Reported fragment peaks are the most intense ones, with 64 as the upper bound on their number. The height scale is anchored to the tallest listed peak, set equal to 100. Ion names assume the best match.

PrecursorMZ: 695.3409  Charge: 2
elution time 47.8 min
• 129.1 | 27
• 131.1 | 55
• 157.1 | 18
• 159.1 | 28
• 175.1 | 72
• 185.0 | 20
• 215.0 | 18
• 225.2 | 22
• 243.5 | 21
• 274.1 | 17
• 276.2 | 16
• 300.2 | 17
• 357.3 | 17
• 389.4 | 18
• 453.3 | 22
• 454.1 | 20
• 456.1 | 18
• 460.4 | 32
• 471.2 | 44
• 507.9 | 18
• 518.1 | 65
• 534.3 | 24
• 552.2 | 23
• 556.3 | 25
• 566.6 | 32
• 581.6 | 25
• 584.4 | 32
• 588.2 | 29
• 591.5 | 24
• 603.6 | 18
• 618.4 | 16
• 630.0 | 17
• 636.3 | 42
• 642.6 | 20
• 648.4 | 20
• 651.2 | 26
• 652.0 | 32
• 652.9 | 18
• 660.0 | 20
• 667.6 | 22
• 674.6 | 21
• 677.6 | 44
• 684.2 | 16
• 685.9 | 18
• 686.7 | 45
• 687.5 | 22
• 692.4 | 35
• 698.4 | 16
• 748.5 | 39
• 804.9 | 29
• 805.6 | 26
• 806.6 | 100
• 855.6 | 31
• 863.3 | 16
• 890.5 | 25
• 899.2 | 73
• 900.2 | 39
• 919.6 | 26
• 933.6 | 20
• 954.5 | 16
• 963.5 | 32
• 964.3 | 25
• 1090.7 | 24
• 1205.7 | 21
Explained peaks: {"y7": 806.6, "y1": 175.1, "parent-H2O++": 686.7, "b5": 471.2, "y6": 692.4, "y4": 460.4, "b6": 584.4, "y12++": 652.0, "y8": 919.6, "y10": 1090.7, "y5": 591.5, "b5-H2O": 453.3, "y11": 1205.7, "b2": 185.0, "y11++": 603.6, "a2 or y1-H2O": 157.1, "y3": 389.4, "b3": 300.2, "b4": 357.3, "b7": 698.4, "y2": 276.2}
Likeliest peptide: SPDGNINTMALTR (confident)
Mods: none | Chemical formula: C56H96N18O21S | Calculated monoisotopic mass: 1388.6718 Da | Share of listed intensity explained: 36% | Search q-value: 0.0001 | Precursor neutral mass: 1388.667 Da | Residues whose order the peaks leave open: none

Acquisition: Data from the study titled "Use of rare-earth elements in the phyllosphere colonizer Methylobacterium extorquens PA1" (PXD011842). This sample is of Methylorubrum extorquens PA1 origin. Recorded for this sample: strain: PA1; material: bacterial cells. The digestion used trypsin. Setup: Orbitrap Fusion, HCD. Low-resolution MS/MS; allow 0.5 m/z on fragment masses.